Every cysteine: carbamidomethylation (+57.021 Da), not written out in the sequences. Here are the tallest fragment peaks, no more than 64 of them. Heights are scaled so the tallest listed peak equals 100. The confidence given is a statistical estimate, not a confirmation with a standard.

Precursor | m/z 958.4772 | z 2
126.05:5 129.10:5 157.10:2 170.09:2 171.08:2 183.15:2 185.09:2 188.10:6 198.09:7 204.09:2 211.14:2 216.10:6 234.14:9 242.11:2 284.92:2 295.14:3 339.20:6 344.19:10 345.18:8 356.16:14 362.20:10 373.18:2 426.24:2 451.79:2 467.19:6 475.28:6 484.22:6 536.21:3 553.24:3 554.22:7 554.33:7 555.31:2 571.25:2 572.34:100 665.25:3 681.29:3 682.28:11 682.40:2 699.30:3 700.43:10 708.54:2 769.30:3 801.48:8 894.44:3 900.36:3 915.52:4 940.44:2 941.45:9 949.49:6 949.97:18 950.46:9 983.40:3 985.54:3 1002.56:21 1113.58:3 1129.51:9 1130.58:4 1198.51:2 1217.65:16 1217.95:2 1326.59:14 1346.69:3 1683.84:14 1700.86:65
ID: QSPSGNQSQSNTKPLQSK [0.99]
Modifications: none
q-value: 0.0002
Protein's organism: Apis mellifera
Neutral mass: 1914.940 Da
What each peak is:
234.14 y2+
362.20 y3+
475.28 y4+
572.34 y5+
700.43 y6+
801.48 y7+
915.52 y8+
1002.56 y9+
1217.65 y11+
1700.86 y16+
894.44 y17++
216.10 b2+
571.25 b6+
699.30 b7+
129.10 y1-H2O+
344.19 y3-H2O+
345.18 y3-NH3+
554.33 y5-H2O+
555.31 y5-NH3+
985.54 y9-NH3+
1113.58 y10-NH3+
1683.84 y16-NH3+
198.09 b2-H2O+
295.14 b3-H2O+
553.24 b6-H2O+
554.22 b6-NH3+
681.29 b7-H2O+
682.28 b7-NH3+
769.30 b8-NH3+
1198.51 b12-H2O+
1326.59 b13-H2O+
188.10 a2+
949.97 p-NH3++
157.10 internal SP-CO
183.15 internal PL-CO
185.09 internal SP
211.14 internal PL
242.11 internal PSG
339.20 internal PLQ
356.16 internal PSGN
426.24 internal PLQS
484.22 internal PSGNQ

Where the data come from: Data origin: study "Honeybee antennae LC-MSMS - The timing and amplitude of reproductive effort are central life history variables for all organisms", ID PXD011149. Sample origin: Apis mellifera. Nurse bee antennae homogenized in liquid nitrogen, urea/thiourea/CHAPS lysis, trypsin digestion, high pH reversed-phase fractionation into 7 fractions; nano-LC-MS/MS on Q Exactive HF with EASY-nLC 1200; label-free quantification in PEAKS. Proteolytic enzyme: trypsin.